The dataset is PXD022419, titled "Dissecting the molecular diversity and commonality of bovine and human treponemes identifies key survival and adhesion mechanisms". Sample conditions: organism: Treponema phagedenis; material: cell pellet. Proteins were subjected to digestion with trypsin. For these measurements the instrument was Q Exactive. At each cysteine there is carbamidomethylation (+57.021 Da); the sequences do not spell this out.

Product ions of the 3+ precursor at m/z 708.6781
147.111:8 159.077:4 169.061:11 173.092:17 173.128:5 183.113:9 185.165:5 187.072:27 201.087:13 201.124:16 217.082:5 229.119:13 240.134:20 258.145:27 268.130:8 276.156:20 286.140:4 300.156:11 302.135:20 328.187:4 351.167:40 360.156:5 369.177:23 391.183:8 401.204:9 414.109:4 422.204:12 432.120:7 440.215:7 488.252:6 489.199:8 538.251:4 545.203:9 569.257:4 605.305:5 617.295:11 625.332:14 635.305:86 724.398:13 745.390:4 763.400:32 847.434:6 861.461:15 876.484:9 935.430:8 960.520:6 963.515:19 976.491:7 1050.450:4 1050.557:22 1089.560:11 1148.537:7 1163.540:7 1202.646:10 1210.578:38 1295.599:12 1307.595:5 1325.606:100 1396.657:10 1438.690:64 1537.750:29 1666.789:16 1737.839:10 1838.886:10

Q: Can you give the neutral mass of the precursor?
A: It is 2123.012 Da, since (m/z − 1.00728) × 3 gives that value.

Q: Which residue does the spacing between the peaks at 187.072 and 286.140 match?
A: The step is 99.068; valine (V) has residue mass 99.068 and matches it.

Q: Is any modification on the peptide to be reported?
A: Modifications to report: none.

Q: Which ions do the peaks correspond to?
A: [(147.111, "y1"), (276.156, "y2"), (391.183, "y3"), (538.251, "y4"), (635.305, "y5"), (763.400, "y6"), (876.484, "y7"), (963.515, "y8"), (1050.557, "y9"), (1210.578, "y10"), (1325.606, "y11"), (1438.690, "y12"), (1537.750, "y13"), (1666.789, "y14"), (1737.839, "y15"), (1838.886, "y16"), (187.072, "b2"), (286.140, "b3"), (617.295, "y5-H2O"), (745.390, "y6-H2O"), (1307.595, "y11-H2O"), (169.061, "b2-H2O"), (268.130, "b3-H2O"), (369.177, "b4-H2O"), (440.215, "b5-H2O"), (569.257, "b6-H2O"), (159.077, "a2"), (258.145, "a3"), (173.092, "int. TA"), (173.128, "int. VT-CO"), (183.113, "int. VT-H2O"), (201.087, "int. AE"), (201.124, "int. VT"), (229.119, "int. EV"), (300.156, "int. AEV"), (302.135, "int. TAE"), (328.187, "int. VID"), (360.156, "int. PFD"), (401.204, "int. VTAE"), (488.252, "int. KPFD"), (489.199, "int. PFDE")]

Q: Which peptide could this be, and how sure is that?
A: EGVTAEVIDCSSIKPFDEK (secure, 99%)

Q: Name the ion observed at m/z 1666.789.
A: The ion y14 gives the peak at m/z 1666.789; it corresponds to the last 14 residues (EVIDCSSIKPFDEK), charge 1+.

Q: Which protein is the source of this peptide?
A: Transketolase family protein (FUT82_14180, A0AAE6IVD1, Treponema phagedenis), residues 214 to 232 (not unique: other genes encoding it, 1).